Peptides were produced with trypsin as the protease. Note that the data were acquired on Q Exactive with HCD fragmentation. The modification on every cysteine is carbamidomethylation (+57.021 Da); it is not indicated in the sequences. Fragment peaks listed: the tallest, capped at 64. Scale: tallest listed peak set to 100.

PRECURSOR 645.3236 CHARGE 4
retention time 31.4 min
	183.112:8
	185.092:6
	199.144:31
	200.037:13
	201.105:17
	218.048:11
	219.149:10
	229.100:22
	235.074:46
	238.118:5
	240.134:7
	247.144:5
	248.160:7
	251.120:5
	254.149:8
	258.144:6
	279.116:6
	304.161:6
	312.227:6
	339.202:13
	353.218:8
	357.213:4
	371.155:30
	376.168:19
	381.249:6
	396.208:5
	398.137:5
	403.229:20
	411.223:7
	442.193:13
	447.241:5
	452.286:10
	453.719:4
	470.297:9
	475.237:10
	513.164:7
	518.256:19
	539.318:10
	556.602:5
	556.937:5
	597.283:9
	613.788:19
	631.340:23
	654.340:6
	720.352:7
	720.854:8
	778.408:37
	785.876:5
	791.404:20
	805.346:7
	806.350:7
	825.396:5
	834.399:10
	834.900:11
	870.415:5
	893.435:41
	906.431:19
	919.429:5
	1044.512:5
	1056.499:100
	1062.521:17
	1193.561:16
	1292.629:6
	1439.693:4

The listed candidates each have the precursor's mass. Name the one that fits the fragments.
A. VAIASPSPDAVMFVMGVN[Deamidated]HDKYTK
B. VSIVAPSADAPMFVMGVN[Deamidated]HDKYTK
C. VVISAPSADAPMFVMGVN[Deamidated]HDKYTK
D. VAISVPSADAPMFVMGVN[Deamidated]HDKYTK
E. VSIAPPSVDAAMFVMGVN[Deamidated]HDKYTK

It's C: VVISAPSADAPMFVMGVN[Deamidated]HDKYTK. Matched b and y ions stand at 15 for A, 18 for B, 20 for C, 18 for D and 15 for E.

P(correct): 99%
What each peak is:
199.144  b(2)
248.160  y(2)
312.227  b(3)
371.155  internal PSAD
376.168  internal PMF
381.249  b(4)-H2O
396.208  y(6)++
411.223  y(3)
442.193  internal PSADA
452.286  b(5)-H2O
453.719  y(7)++
470.297  b(5)
475.237  internal PMFV
539.318  y(4)
556.602  y(14)+++
556.937  y(14)+++ iso1
597.283  y(10)++
654.340  y(5)
720.352  y(12)++
720.854  y(12)++ iso1
785.876  y(13)++
791.404  y(6)
825.396  y(14)-H2O++
834.399  y(14)++
834.900  y(14)++ iso1
906.431  y(7)
1044.512  y(9)-H2O
1062.521  y(9)
1193.561  y(10)
1292.629  y(11)
1439.693  y(12)